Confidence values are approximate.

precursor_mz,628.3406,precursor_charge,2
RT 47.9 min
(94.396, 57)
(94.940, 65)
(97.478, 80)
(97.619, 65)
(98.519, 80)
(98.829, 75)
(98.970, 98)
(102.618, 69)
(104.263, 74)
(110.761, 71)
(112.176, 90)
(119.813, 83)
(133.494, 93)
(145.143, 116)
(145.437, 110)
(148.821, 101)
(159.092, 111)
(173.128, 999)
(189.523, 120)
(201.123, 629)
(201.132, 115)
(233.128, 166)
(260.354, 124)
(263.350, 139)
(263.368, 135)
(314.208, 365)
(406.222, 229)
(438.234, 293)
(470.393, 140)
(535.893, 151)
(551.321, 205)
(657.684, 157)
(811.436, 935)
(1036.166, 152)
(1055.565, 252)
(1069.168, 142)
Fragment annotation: 438.23 y4+, 551.32 y5+ +I, 811.44 y7+ +PY, 406.22 y7++, 1055.57 y9+ +LM, 201.12 b2+ +TV, 314.21 b3+ +L, 173.13 a2+
Call: TVLMPYISFGK
Assignment confidence: very high, 99%
Precursor mass error: -1.3 ppm | Bond coverage: 5 of 10 | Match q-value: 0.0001

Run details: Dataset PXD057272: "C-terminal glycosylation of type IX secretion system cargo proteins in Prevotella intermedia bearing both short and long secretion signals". The sample was taken from Prevotella intermedia ATCC 25611 = DSM 20706. Experimental condition: strain: ATCC 25611; medium: brain-heart infusion and tryptic soy broth with hemin, vitamin K and cysteine; time: 24 h growth. The digesting enzyme was trypsin. The mass spectrometer was Orbitrap Fusion Lumos.